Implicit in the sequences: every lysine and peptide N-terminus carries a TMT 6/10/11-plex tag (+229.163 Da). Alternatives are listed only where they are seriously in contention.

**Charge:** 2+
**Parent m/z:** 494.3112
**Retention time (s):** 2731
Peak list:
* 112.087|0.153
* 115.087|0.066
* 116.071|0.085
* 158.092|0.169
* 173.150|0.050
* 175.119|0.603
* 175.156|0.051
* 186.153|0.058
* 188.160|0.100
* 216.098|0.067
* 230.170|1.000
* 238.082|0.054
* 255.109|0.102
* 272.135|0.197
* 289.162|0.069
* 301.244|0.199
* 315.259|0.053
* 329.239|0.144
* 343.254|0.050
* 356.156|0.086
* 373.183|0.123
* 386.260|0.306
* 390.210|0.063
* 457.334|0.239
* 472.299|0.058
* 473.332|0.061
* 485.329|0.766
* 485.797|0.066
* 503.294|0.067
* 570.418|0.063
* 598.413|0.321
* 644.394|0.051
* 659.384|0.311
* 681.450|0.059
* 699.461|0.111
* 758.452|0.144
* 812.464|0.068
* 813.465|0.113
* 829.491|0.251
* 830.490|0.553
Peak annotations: 175.119 [y1] | 289.162 [y2] | 390.210 [y3] | 503.294 [y4] | 659.384 [y6] | 329.239 [b1] | 386.260 [b2] | 485.329 [b3] | 598.413 [b4] | 699.461 [b5] | 158.092 [y1-NH3] | 272.135 [y2-NH3] | 373.183 [y3-NH3] | 681.450 [b5-H2O] | 301.244 [a1] | 457.334 [a3] | 570.418 [a4] | 485.797 [parent-NH3^2+] | 216.098 [internal TN] | 112.087 [immonium R-NH3] | 230.170 [tag ion]
Candidates, best first: {"VGVITNR": 0.99}
Theoretical neutral mass: 986.6076 Da; Order not shown by the fragments: none

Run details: The sample under study is from Homo sapiens. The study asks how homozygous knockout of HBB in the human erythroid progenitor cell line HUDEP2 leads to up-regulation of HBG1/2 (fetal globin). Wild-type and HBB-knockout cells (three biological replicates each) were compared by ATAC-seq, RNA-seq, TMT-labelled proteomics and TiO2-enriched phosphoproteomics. FASP trypsin digestion, 6-plex TMT labelling, HPLC peptide fractionation, TiO2 phosphopeptide enrichment; nano-LC (EASY-nLC 1000) C18 gradient with formic acid/acetonitrile, Orbitrap Exploris 480, DDA top-15 HCD. Sample details: strain: HUDEP2; material: cells; mixed conditions: wild type and HBB knockout. Digestion: trypsin. MS/MS fragmentation: HCD.